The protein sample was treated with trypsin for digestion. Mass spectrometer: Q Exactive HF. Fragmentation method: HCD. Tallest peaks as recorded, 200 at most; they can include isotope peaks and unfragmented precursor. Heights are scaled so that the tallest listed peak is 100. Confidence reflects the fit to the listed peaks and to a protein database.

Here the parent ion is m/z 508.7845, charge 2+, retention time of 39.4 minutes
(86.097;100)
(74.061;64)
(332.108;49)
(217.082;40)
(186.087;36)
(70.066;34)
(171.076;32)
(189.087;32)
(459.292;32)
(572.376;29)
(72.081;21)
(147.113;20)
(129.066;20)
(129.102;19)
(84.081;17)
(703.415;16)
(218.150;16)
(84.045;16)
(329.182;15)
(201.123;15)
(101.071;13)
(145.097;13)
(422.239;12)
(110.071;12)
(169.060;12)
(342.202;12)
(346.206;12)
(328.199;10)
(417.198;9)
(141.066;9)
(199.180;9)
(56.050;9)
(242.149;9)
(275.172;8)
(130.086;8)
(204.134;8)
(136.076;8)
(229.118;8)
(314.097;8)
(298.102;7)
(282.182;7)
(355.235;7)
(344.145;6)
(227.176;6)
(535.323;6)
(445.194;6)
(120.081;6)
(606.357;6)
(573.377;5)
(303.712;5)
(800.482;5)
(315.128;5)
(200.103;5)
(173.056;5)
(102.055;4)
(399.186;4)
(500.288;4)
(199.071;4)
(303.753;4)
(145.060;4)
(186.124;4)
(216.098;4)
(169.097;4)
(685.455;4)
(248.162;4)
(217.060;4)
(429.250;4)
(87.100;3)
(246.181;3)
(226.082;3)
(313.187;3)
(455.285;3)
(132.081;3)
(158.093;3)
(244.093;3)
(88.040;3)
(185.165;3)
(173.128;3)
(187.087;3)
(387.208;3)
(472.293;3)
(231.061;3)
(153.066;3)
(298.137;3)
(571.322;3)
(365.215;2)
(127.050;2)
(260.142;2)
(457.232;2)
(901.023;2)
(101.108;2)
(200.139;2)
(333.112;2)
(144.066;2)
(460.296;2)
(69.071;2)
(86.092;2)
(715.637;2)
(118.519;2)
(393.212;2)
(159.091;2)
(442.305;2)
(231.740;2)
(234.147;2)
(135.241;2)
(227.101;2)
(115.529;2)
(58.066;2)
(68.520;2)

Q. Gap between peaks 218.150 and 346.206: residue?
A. It works out to 128.056, which fits glutamine (Q) (residue mass 128.059).

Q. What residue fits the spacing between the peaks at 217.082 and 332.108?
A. The observed gap, 115.026, agrees with the residue mass of aspartate (D), 115.027.

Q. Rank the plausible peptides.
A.
* TDDIILQAK: 0.99

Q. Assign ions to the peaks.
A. y1 = 147.113 | y2 = 218.150 | y3 = 346.206 | y4 = 459.292 | y5 = 572.376 | y6 = 685.455 | y7 = 800.482 | b2 = 217.082 | b3 = 332.108 | b4 = 445.194 | y1-H2O = 129.102 | y1-NH3 = 130.086 | y2-H2O = 200.139 | y2-NH3 = 201.123 | y3-H2O = 328.199 | y3-NH3 = 329.182 | b2-H2O = 199.071 | b3-H2O = 314.097 | a1 = 74.061 | a2 = 189.087 | a4 = 417.198 | int II-CO = 199.180 | int QA = 200.103 | int II = 227.176 | int DI = 229.118 | int DD = 231.061 | int LQ = 242.149 | int LQA = 313.187 | int DII = 342.202 | int DDI = 344.145 | int ILQ = 355.235 | int DIIL = 455.285 | int DDII = 457.232 | Q-NH3 immonium = 84.045 | K-NH3 immonium = 84.081 | L/I immonium = 86.097 | D immonium = 88.040 | Q immonium = 101.071 | K immonium = 101.108 | L/I immonium isotope = 87.100 | b3 isotope = 333.112 | y4 isotope = 460.296 | y5 isotope = 573.377
Probably co-isolated: ANEPALFAGK, 2+, precursor 509.27. Ions: b2 = 186.087 | y2 = 204.134 | y3 = 275.172 | b3 = 315.128 | y4 = 422.239 | y5 = 535.323 | y6 = 606.357 | y7 = 703.415